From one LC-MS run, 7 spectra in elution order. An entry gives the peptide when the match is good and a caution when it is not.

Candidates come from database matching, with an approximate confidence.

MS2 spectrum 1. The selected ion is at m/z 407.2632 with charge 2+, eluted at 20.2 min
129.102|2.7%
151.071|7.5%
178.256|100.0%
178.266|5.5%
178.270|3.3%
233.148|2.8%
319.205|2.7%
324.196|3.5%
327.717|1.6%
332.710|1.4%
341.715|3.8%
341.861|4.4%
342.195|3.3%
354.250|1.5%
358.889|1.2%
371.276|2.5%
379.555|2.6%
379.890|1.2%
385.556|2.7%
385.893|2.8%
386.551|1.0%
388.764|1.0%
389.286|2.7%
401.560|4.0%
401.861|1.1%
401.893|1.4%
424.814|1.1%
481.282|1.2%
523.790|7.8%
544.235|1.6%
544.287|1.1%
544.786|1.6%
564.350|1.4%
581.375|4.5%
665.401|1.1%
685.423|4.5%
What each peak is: 685.42 y(7), 581.38 b(6), 341.72 b(7)^2, 233.15 y(2), 564.35 b(6)-NH3, 332.71 b(7)-H2O^2, 665.40 b(7)-NH3
Possible peptides:
1. KAKGPVTI [more likely than not, 80%]
2. KPKLNTL [less likely, 10%]
More than one peptide fits the precursor and some of the fragments.

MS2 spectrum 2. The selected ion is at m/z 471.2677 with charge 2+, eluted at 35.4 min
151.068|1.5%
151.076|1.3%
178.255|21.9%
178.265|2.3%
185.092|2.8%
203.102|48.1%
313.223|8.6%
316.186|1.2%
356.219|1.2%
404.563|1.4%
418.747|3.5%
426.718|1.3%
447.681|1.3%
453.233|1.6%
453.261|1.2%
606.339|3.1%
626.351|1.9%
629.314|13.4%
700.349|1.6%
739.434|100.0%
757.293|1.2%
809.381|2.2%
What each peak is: 739.43 b(7), 203.10 y(2), 629.31 y(6), 313.22 b(3), 418.75 b(8)^2, 185.09 y(2)-H2O, 626.35 b(6), 700.35 y(7), 316.19 y(3)
Possible peptides:
1. KIAPESIPS [almost certain, 99%]
Bond coverage: 5 of 8 | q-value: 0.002 | Protein's organism: Homo sapiens

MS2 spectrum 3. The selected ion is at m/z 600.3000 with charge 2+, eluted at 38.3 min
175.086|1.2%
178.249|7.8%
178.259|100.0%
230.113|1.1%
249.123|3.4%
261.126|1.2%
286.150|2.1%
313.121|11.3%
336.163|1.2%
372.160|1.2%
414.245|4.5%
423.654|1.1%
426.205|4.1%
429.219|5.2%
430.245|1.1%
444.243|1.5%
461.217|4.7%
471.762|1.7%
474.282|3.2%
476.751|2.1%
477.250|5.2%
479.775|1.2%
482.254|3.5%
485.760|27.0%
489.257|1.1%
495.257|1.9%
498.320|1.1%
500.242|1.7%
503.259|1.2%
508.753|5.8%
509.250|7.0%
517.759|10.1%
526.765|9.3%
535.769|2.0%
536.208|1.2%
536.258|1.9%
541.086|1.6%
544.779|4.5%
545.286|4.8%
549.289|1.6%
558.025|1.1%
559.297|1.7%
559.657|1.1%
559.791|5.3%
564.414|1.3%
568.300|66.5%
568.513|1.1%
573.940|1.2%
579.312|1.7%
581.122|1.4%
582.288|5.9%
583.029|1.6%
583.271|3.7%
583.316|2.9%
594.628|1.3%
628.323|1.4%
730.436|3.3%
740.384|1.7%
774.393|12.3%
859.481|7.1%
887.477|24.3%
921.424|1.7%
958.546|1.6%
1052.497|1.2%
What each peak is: 568.30 precursor-CH4SO^2, 887.48 b(7), 774.39 b(6), 313.12 y(2), 517.76 b(8)^2, 859.48 a(7), 509.25 b(8)-NH3^2, 508.75 b(8)-H2O^2, 545.29 b(4), 414.25 b(3), 426.21 y(3), 249.12 y(2)-CH4SO, 286.15 b(2), 444.24 b(7)^2, 628.32 b(5)-H2O
Possible peptides:
1. REKMTQIM[Oxidation]F [almost certain, 99%]
Bond coverage: 6 of 8 | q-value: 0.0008

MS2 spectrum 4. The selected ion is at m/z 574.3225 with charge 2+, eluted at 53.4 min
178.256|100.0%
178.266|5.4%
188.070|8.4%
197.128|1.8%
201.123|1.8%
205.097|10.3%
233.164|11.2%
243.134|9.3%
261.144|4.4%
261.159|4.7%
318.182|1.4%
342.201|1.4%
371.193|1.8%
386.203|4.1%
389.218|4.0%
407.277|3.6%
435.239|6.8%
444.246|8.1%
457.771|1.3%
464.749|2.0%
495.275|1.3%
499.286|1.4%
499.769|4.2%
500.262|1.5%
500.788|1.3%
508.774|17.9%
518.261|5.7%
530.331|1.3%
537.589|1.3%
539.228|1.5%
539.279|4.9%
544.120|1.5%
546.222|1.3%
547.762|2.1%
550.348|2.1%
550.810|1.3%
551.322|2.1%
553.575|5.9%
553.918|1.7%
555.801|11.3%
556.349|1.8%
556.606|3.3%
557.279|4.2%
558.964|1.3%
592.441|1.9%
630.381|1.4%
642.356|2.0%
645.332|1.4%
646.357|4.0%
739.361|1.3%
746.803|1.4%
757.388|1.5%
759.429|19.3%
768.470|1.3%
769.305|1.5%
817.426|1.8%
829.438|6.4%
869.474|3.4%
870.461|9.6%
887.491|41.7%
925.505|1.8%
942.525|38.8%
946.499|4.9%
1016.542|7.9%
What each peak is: 887.49 b(7), 759.43 b(6), 508.77 b(8)^2, 233.16 a(2), 870.46 b(7)-NH3, 243.13 y(2)-H2O, 444.25 b(7)^2, 1016.54 b(8), 518.26 b(4), 261.16 b(2), 261.14 y(2), 499.77 b(8)-H2O^2, 386.20 int(QEK), 389.22 b(3), 646.36 b(5), 371.19 y(3)-H2O, 500.26 b(8)-NH3^2, 630.38 y(5), 499.29 int(LQEK), 500.79 y(8)^2
Possible peptides:
1. FLQEKLQEI [almost certain, 99%]
Bond coverage: 8 of 8 | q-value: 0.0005 | Protein's organism: Homo sapiens

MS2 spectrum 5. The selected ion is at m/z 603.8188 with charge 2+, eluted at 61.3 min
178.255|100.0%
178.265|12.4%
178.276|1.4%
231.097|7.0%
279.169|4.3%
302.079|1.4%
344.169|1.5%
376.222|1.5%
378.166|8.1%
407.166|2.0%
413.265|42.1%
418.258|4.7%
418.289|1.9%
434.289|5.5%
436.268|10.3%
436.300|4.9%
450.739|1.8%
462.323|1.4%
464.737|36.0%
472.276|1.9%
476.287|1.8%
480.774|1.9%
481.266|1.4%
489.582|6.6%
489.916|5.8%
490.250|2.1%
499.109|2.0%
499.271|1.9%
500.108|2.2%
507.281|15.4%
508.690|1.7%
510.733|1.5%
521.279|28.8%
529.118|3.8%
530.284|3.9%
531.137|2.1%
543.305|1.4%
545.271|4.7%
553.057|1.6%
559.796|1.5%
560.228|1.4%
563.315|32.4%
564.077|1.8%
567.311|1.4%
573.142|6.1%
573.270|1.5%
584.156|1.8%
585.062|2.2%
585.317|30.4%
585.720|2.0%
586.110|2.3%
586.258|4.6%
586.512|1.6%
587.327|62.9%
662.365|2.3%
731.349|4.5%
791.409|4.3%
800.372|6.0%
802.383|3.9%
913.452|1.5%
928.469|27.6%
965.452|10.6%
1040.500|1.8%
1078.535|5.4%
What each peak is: 464.74 b(7)^2, 521.28 b(8)^2, 928.47 b(7), 965.45 y(7), 1078.54 y(8), 545.27 y(4), 731.35 y(5), 791.41 b(6), 279.17 y(2), 802.38 y(6), 662.37 b(5), 476.29 b(4)
Possible peptides:
1. KLYAWEHIF [almost certain, 99%]
Bond coverage: 8 of 8 | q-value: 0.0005 | Protein's organism: Homo sapiens

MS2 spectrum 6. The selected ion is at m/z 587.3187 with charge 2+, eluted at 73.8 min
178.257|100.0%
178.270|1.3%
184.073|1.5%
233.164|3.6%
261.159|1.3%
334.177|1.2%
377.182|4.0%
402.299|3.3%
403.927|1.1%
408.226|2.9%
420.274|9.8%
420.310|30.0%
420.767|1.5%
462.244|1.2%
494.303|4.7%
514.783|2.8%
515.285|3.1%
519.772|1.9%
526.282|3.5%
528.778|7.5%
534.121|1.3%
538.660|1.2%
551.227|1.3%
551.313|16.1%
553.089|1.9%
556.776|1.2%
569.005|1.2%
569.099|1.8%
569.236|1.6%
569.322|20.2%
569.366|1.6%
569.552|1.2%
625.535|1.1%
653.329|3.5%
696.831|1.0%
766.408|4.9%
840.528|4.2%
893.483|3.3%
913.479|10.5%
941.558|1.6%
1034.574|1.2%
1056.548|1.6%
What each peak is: 913.48 y(7), 528.78 b(8)^2, 766.41 y(6), 233.16 a(2), 653.33 y(5), 893.48 b(7), 408.23 b(3), 519.77 b(8)-H2O^2, 1056.55 b(8), 261.16 b(2)
Possible peptides:
1. FLFLDRTYV [almost certain, 99%]
Bond coverage: 5 of 8 | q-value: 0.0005

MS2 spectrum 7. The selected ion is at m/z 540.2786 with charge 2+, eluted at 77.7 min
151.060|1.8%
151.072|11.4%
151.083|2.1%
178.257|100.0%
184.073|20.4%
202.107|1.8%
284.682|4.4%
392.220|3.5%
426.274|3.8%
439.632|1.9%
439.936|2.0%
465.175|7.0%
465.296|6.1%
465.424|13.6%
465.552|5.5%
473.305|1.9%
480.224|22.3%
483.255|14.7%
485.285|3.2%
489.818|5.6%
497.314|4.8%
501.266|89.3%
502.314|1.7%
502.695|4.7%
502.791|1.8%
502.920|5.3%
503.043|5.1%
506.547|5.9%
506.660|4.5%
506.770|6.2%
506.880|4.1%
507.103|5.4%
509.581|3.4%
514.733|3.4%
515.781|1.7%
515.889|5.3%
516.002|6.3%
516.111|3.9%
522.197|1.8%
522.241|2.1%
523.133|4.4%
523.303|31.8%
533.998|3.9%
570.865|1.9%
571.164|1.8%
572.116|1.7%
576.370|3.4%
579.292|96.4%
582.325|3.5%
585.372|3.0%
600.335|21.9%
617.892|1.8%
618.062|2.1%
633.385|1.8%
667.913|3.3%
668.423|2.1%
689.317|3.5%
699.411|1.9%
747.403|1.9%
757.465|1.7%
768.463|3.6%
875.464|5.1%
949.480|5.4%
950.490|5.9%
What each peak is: 579.29 y(4), 501.27 b(6), 480.22 y(3), 600.34 b(7), 483.26 b(6)-H2O, 875.46 b(9), 582.33 b(7)-H2O, 747.40 b(8)
Possible peptides:
1. ATASGIVFQW [highly likely, 90%]
Bond coverage: 4 of 9 | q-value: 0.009 | Protein's organism: Homo sapiens

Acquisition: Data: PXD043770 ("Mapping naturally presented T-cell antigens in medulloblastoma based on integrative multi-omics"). The analysed material came from Homo sapiens. Immunopeptidomics atlas of medulloblastoma: HLA class I and class II peptides were immunoprecipitated from tumors of patients and sequenced by LC-MS/MS to find tumor-associated antigens, compared against a benign immunopeptidome database and integrated with transcriptomic and epigenetic data. Each tumor gives HLA class I and, for some, class II eluates, often with repeated injections. Sample details: material: brain tumor tissue; clinical group: medulloblastoma; extract: HLA class I immunoprecipitation (W6/32). The peptides were not produced by a protease digestion step. Spectra from Orbitrap Fusion Lumos, fragmentation method CID.